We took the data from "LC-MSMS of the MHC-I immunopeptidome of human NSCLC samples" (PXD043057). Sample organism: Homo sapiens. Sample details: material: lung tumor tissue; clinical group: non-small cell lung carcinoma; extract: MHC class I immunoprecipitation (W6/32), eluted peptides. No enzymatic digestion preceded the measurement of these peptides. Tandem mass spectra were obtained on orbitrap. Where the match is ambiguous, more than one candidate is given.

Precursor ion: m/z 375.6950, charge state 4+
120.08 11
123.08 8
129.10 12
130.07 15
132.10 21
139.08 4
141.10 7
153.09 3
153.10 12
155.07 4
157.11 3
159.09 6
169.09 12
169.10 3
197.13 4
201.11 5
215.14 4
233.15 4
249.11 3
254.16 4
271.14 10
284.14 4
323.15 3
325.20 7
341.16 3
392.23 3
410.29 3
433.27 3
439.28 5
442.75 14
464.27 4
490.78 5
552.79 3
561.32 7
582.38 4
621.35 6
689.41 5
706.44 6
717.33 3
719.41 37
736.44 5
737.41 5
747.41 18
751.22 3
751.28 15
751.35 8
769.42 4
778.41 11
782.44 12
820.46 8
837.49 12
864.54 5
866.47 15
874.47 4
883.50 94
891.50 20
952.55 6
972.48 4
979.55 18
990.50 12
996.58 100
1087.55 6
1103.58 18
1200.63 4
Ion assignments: immonium F = 120.08, y1+ = 132.10, a2+ = 141.10, b2+ = 169.10, y5-NH3+ = 737.41, y6-NH3+ = 874.47, y6+ = 891.50, y8+ = 1103.58, y9+ = 1200.63
Top candidate: APMPPDHFYRRL 0.90
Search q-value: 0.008 | Source protein: Ribosomal oxygenase 1 (RIOX1, Q9H6W3) | Position in protein: 211-222 | Precursor neutral mass: 1498.751 Da